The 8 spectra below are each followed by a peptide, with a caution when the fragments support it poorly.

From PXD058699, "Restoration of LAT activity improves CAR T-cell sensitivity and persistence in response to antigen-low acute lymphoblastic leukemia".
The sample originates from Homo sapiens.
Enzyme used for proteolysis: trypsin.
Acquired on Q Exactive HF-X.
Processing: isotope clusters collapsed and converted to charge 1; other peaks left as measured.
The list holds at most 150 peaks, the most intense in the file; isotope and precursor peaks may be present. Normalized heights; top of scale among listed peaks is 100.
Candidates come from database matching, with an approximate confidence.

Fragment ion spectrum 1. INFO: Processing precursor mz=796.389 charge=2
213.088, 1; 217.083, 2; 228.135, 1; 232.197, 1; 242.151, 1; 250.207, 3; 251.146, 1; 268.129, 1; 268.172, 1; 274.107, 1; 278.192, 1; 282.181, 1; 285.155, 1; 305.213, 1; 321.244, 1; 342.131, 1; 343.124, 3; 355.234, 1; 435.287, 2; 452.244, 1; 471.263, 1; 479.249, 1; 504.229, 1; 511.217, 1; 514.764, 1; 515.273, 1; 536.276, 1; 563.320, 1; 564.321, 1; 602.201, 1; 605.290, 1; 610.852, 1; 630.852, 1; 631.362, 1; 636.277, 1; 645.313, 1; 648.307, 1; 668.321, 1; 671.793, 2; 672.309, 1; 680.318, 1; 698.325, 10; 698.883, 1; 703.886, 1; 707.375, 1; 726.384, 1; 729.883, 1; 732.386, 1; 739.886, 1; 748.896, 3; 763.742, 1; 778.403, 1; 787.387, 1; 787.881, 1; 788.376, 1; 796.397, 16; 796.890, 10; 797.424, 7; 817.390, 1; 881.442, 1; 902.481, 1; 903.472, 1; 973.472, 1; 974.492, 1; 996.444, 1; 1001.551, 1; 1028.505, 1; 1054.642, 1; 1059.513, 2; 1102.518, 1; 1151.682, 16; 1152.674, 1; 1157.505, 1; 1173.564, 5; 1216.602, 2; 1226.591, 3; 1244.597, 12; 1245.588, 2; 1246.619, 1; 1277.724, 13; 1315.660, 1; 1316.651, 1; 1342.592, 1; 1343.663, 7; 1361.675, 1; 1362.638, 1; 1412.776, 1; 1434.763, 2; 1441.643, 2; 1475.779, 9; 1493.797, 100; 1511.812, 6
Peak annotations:
y2 +VK[Label:2H(4)] 250.207
y3 +A 321.244
y4 +N 435.287
y10 1151.682
b2 +SE 217.083
b3 +G 274.107
b10 1157.505
b11²⁺ +N 636.277
b12 +A 1342.592
b12²⁺ 671.793
b13 +V 1441.643
y2-H2O 232.197
y11-H3PO4²⁺ 610.852
y12-H3PO4 1277.724
y13-H3PO4²⁺ 703.886
b4-H3PO4 343.124
b8-H3PO4 817.390
b10-H3PO4 1059.513
b11-H3PO4 1173.564
b12-H3PO4 1244.597
b13-H3PO4 1343.663
precursor-H2O²⁺ 787.387
precursor-NH3²⁺ 787.881
precursor²⁺ 796.397
int. NAV 285.155
precursor-NH3²⁺+i 788.376
Best candidate: SEGS[Phospho]PSQR[Label:13C(6)]LENAVK[Label:2H(4)]
Est. probability: 0.90

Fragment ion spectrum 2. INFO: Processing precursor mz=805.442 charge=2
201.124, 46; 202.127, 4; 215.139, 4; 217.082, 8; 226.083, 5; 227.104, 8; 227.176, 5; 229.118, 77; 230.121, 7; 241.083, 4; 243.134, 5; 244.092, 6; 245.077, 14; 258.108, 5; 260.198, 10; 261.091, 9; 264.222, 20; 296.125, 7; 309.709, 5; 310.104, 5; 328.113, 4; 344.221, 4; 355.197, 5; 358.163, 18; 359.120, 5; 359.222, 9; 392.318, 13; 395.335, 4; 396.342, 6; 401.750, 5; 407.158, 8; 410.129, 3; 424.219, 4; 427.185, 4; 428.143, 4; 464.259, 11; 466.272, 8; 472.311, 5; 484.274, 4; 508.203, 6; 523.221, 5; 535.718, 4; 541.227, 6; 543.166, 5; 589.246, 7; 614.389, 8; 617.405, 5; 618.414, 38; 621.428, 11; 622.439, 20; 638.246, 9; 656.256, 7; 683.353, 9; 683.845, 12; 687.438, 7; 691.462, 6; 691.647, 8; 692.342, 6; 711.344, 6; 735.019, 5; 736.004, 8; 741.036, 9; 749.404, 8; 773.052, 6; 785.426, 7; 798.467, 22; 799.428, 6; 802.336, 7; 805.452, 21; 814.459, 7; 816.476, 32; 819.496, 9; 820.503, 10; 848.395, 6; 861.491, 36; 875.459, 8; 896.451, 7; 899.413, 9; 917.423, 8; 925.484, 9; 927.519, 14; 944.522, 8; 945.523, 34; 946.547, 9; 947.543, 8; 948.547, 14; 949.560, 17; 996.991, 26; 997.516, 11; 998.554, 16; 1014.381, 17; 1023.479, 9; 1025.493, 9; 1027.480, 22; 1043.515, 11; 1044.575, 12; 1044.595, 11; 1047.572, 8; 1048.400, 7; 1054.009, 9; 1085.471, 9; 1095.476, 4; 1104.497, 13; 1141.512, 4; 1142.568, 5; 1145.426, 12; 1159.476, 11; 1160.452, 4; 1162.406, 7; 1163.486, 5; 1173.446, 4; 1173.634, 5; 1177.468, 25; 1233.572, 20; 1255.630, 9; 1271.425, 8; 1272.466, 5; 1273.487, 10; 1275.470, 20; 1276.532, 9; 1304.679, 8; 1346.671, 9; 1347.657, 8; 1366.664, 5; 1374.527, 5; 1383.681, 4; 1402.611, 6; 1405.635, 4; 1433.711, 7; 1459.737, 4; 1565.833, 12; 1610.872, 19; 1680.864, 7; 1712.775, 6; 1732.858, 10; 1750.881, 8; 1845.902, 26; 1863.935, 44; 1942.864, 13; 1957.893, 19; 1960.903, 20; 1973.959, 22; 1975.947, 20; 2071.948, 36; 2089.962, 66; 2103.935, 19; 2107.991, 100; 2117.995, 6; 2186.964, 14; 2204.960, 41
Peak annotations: -
Best candidate: unidentified

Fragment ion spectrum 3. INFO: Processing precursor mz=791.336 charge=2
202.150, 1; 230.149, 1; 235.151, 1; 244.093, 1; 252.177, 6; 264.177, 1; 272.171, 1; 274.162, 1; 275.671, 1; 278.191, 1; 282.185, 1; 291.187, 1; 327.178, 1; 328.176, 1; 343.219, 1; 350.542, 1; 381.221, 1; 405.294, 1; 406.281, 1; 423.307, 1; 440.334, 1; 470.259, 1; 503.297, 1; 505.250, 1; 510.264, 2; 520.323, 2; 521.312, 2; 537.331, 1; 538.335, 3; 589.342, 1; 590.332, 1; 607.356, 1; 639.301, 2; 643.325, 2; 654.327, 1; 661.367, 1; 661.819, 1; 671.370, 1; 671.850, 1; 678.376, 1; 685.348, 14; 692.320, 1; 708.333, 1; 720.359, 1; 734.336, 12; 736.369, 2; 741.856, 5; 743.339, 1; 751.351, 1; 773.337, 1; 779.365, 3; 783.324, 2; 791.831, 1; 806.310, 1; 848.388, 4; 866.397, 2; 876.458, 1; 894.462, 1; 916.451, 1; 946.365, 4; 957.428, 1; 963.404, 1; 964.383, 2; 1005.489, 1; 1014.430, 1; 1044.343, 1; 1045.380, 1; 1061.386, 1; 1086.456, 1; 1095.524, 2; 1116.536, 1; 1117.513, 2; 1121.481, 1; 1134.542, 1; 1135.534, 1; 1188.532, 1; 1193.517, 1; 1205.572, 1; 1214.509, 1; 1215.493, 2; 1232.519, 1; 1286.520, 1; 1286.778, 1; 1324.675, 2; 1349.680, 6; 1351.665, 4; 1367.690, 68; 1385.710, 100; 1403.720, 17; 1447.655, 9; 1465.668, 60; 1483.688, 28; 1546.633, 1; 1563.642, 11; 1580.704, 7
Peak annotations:
y2 +AR[Label:13C(6)] 252.177
y3 +E 381.221
y4 +E 510.264
y5 +E 639.301
y6 +S[Phospho] 806.310
y8 +S[Phospho]A 1044.343
b2 +QR[Label:13C(6)] 291.187
b3 +K[Label:2H(4)] 423.307
b4 +D 538.335
y2-NH3 235.151
y6-H3PO4 708.333
y7-H3PO4 779.365
y8-H3PO4 946.365
y9-H3PO4 1061.386
y10-H3PO4 1193.517
b2-NH3 274.162
b3-H2O 405.294
b3-NH3 406.281
b4-H2O 520.323
b4-NH3 521.312
b5-H3PO4 607.356
b10-H3PO4 1232.519
Best candidate: QR[Label:13C(6)]K[Label:2H(4)]DS[Phospho]AS[Phospho]EEEAR[Label:13C(6)]
Est. probability: 0.90

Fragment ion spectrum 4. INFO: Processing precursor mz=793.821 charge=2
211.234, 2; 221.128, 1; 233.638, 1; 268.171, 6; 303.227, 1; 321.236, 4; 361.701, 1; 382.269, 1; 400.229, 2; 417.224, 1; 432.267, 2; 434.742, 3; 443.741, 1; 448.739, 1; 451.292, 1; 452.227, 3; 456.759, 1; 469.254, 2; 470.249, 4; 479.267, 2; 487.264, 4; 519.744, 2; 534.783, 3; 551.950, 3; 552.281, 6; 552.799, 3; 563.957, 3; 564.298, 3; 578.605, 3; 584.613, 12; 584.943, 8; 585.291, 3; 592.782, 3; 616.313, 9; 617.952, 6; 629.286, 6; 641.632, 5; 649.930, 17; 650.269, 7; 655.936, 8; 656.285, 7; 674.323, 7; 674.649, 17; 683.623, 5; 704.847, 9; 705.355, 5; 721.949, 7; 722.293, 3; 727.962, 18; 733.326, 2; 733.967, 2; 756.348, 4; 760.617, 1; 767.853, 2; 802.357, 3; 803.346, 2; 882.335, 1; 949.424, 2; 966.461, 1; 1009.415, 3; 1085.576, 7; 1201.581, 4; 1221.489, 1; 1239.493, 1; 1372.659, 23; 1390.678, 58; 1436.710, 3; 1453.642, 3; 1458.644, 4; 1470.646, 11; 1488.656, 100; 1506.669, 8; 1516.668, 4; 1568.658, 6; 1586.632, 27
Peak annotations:
y2 +SR[Label:13C(6)] 268.171
y6 756.348
b3 +GR[Label:13C(6)]R[Label:13C(6)] 382.269
b4-H3PO4 451.292
b6-H3PO4 733.326
b10-H3PO4 1221.489
precursor 1586.632
Best candidate: GR[Label:13C(6)]R[Label:13C(6)]S[Phospho]S[Phospho]DTEEESR[Label:13C(6)]
Est. probability: 0.70

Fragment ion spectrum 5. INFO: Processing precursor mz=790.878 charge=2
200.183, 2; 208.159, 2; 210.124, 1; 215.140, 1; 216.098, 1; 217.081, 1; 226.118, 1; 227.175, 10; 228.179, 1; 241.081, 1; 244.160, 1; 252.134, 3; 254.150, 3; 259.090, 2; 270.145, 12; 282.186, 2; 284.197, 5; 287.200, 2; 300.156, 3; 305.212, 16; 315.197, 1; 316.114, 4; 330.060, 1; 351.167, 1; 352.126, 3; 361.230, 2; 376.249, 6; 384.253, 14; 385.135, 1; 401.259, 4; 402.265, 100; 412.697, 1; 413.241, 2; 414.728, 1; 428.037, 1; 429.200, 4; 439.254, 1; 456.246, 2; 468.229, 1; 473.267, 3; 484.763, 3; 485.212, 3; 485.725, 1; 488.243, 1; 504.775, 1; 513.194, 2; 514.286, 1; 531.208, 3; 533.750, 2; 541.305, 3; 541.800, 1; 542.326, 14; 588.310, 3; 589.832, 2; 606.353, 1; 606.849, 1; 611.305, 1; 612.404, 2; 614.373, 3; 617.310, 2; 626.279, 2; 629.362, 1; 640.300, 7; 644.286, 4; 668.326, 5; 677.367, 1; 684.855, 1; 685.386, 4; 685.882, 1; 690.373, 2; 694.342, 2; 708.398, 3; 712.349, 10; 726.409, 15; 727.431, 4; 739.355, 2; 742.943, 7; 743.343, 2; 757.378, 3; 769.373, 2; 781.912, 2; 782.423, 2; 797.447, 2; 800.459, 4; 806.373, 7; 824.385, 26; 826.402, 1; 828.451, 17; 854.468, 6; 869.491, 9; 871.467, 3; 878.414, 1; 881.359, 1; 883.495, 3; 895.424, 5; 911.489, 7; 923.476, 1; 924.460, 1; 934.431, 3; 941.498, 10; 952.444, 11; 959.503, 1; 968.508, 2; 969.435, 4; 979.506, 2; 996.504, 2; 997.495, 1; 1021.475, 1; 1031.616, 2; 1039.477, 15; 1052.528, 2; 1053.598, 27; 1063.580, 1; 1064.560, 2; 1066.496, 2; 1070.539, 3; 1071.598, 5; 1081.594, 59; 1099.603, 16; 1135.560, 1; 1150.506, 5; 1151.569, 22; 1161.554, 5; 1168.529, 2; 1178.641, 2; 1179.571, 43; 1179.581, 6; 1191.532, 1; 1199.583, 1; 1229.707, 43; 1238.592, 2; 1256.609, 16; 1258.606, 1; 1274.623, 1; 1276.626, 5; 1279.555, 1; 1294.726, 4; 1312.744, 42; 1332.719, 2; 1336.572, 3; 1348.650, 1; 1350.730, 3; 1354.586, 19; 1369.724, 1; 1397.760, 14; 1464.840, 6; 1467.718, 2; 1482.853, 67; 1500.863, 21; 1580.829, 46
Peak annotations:
y3 +PQK[Label:2H(4)] 376.249
y5 +PS[Phospho] 640.300
y7 +PS 824.385
y7²⁺ 412.697
y8 +A 895.424
y9 +G 952.444
y10 +S 1039.477
y11 +E 1168.529
y13 +GE 1354.586
b2 +IL 227.175
b3 +G 284.197
b4 +E 413.241
b8 757.378
y5-H3PO4 542.326
y6-H3PO4 629.362
y7-H3PO4 726.409
y7-H2O 806.373
y8-H3PO4 797.447
y9-H3PO4 854.468
y9-H2O 934.431
y10-H3PO4 941.498
y10-H2O 1021.475
y11-H3PO4 1070.539
y11-H2O 1150.506
y12-H3PO4 1199.583
y12-H2O 1279.555
y13-H3PO4 1256.609
y13-H2O 1336.572
b6-H2O 611.305
b7-H2O 668.326
int. SGA 216.098
int. GAP 226.118
int. LGE 300.156
int. GEE 316.114
int. LGEE 429.200
b2+i 228.179
Best candidate: ILGEESGAPSPS[Phospho]PQK[Label:2H(4)]
Est. probability: 0.99

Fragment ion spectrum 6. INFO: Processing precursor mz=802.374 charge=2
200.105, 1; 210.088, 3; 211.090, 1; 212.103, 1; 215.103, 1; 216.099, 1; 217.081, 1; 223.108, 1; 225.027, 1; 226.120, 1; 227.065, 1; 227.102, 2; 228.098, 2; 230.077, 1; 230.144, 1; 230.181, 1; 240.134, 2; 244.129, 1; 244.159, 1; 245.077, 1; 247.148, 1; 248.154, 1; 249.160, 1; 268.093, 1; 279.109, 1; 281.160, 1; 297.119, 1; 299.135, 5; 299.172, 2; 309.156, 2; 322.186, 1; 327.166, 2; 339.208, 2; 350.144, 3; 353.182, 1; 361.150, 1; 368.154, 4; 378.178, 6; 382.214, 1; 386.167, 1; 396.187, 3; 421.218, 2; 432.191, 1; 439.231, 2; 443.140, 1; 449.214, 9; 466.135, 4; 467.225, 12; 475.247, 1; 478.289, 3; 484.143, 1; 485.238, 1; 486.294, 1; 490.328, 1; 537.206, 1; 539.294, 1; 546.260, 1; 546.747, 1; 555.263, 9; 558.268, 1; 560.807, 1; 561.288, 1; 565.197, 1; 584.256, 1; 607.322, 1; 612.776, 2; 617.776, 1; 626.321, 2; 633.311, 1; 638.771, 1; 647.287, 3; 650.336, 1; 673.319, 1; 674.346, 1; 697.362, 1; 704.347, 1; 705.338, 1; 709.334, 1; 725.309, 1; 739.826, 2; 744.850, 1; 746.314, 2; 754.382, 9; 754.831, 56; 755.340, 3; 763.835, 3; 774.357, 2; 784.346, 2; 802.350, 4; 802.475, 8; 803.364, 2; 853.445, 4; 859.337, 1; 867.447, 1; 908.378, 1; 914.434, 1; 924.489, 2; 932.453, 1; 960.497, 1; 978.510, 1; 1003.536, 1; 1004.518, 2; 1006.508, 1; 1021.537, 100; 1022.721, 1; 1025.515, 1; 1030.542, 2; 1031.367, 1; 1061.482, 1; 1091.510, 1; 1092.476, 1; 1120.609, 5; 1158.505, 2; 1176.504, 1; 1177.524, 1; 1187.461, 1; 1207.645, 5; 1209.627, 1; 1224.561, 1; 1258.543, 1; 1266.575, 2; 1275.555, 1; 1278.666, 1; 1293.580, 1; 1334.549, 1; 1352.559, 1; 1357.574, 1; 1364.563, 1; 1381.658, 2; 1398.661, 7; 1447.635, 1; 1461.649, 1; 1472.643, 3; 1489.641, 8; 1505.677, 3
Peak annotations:
y3 +GTR[Label:13C(6)] 339.208
y5 +AE 539.294
y6 +S 626.321
y7 +A 697.362
y8 +G 754.382
y9 +V 853.445
y10 +A 924.489
y11 +P 1021.537
y12 +V 1120.609
y12²⁺ 560.807
y13 +S 1207.645
y14 +A 1278.666
b5 484.143
y3-NH3 322.186
y11-H2O 1003.536
y11-NH3 1004.518
y15-H3PO4²⁺ 674.346
b3-H3PO4 228.098
b4-H3PO4 299.135
b5-H3PO4 386.167
b5-H2O 466.135
b6-H3PO4 485.238
b6-H2O 565.197
int. GAS 216.099
int. AVGA 299.172
Best candidate: ASS[Phospho]ASVPAVGASAEGTR[Label:13C(6)]
Est. probability: 0.55
Next best: AS[Phospho]SASVPAVGASAEGTR[Label:13C(6)] (prob. 0.45)
The peaks do not settle the modification site.

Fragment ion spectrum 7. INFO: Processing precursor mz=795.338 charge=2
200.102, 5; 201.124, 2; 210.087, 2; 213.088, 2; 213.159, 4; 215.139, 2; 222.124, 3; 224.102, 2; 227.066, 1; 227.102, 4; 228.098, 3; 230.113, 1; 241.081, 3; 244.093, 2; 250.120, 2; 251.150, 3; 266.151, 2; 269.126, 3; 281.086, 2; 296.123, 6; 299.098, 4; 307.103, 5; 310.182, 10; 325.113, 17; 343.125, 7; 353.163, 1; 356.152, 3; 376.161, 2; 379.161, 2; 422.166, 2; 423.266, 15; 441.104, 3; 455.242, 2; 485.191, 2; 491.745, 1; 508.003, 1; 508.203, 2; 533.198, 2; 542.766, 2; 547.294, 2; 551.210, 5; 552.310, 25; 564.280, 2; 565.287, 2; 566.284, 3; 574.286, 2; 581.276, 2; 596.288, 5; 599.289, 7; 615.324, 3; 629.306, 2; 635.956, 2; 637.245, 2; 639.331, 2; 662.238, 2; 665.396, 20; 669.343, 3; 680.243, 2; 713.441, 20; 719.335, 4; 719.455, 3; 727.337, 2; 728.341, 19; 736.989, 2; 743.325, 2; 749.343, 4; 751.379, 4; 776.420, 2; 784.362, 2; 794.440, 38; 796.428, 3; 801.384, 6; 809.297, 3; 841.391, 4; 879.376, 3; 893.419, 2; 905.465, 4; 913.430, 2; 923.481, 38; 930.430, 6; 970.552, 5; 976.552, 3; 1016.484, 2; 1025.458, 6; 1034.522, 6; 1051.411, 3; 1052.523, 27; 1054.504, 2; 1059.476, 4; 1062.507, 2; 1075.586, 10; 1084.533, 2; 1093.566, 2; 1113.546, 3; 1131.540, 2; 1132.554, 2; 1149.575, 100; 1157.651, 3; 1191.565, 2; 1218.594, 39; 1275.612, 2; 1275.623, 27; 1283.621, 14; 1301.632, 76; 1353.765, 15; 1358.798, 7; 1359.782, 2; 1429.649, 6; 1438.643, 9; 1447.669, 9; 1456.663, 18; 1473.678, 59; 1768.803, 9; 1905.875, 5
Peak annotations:
y2 +ER[Label:13C(6)] 310.182
y3 +I 423.266
y4 +E 552.310
y5 +I 665.396
y7 +EE 923.481
y8 +E 1052.523
y9 +P 1149.575
b4 441.104
y6-H2O 776.420
y7-H2O 905.465
y8-H2O 1034.522
y9-H2O²⁺ 566.284
y10-H3PO4 1218.594
b4-H3PO4 343.125
int. PEEE 485.191
Best candidate: DGTS[Phospho]PEEEIEIER[Label:13C(6)]
Est. probability: 0.95
Next best: DGT[Phospho]SPEEEIEIER[Label:13C(6)] (prob. 0.05)
The peaks do not settle the modification site.

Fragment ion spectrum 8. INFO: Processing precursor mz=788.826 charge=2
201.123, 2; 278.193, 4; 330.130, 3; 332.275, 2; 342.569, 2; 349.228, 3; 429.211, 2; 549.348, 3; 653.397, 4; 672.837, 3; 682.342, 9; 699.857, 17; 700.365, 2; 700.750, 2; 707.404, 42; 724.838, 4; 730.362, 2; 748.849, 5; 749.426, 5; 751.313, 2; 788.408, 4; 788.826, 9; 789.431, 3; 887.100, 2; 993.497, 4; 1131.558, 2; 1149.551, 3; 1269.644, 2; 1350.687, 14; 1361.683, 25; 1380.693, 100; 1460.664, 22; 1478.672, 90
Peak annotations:
y2 +PR[Label:13C(6)] 278.193
y3 +A 349.228
y5 +SL 549.348
y7 +AE 749.426
y9 +ED 993.497
b2 +R[Label:13C(6)]S[Phospho] 330.130
y11-H3PO4 1149.551
precursor²⁺ 788.826
Best candidate: R[Label:13C(6)]S[Phospho]SS[Phospho]EDAESLAPR[Label:13C(6)]
Est. probability: 0.50
Next best: R[Label:13C(6)]S[Phospho]S[Phospho]SEDAESLAPR[Label:13C(6)] (prob. 0.35)
The peaks do not settle the modification site.